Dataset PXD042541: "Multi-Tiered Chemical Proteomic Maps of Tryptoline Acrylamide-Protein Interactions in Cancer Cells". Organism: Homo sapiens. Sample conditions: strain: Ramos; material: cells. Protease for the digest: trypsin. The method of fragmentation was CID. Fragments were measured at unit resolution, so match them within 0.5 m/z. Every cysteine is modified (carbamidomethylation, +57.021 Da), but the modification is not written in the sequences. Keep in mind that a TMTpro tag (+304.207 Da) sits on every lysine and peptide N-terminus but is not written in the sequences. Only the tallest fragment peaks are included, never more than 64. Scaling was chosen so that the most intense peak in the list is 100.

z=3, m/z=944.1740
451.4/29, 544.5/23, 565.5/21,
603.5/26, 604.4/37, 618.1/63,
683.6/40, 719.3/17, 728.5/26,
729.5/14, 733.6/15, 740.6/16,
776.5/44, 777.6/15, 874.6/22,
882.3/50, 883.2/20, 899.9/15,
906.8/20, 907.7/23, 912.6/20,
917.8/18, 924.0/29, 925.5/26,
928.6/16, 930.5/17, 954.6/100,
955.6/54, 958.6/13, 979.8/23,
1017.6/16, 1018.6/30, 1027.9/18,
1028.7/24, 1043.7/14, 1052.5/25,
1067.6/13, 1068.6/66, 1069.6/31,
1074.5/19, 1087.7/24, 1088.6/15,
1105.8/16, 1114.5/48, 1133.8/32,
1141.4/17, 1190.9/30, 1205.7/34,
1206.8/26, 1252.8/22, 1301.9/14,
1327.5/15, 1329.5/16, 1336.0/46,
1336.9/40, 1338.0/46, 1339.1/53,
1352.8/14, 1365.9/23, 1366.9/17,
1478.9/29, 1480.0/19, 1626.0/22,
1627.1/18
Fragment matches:
y1: 451.4
y2: 565.5
y7(2+): 603.5
b3: 604.4
b9-H2O(2+): 618.1
b10(2+): 683.6
y3: 728.5
y3 13C: 729.5
y9(2+): 733.6
b5: 776.5
b5 13C: 777.6
b13(2+): 882.3
y5: 954.6
y5 13C: 955.6
b7: 1018.6
b16(2+): 1052.5
y6: 1068.6
y6 13C: 1069.6
b8-H2O: 1087.7
b8-H2O 13C: 1088.6
y16(2+): 1114.5
b17(2+): 1133.8
b18(2+): 1190.9
y7: 1205.7
y7 13C: 1206.8
b9: 1252.8
y8: 1352.8
b10: 1365.9
b10 13C: 1366.9
b11: 1478.9
b11 13C: 1480.0
b12: 1626.0
b12 13C: 1627.1
Putative peptide: ALDGDLESFILFHNPEYNK, 0.99
Calculated monoisotopic mass: 2829.4834 Da; Error: +5.9 ppm; Matched intensity: 61%; From protein: B-cell receptor CD22 (CD22, P20273); Location: 48-66; Species: Homo sapiens